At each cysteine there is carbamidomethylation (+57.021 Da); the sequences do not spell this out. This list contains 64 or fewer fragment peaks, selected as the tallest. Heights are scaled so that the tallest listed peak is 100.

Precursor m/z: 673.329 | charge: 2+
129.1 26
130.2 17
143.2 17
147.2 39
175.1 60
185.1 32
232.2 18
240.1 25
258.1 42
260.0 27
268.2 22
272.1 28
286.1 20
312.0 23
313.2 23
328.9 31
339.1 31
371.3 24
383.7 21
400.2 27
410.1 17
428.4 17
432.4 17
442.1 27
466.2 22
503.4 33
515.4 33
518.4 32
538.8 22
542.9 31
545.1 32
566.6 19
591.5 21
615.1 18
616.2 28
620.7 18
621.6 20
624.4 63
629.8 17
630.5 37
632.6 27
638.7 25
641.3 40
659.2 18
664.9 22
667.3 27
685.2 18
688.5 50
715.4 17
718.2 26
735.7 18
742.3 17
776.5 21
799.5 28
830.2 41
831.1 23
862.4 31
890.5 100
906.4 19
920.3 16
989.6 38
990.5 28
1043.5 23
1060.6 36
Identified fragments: 890.5 is y7, 175.1 is y1, 258.1 is a3, 989.6 is y8, 1060.6 is y9, 503.4 is y4, 185.1 is b2, 339.1 is b4-18, 990.5 is y8 isotope, 616.2 is y5, 1043.5 is y9-17, 268.2 is b3-18, 776.5 is y6, 286.1 is b3, 428.4 is a5, 432.4 is y3
Proposed peptides:
1. SPTAVNCLAQER (0.99)
PTMs: only the fixed ones
Chemical formula: C54H92N18O20S
Cleavages seen: 9 of 11
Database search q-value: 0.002
Neutral mass: 1344.643 Da

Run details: The biological material was derived from Methylorubrum extorquens PA1. Conditions of this sample: strain: PA1; material: bacterial cells. The peptides result from digestion with trypsin. The measurements used Orbitrap Fusion as the mass spectrometer and HCD for fragmentation. Fragment tolerance: 0.5 m/z.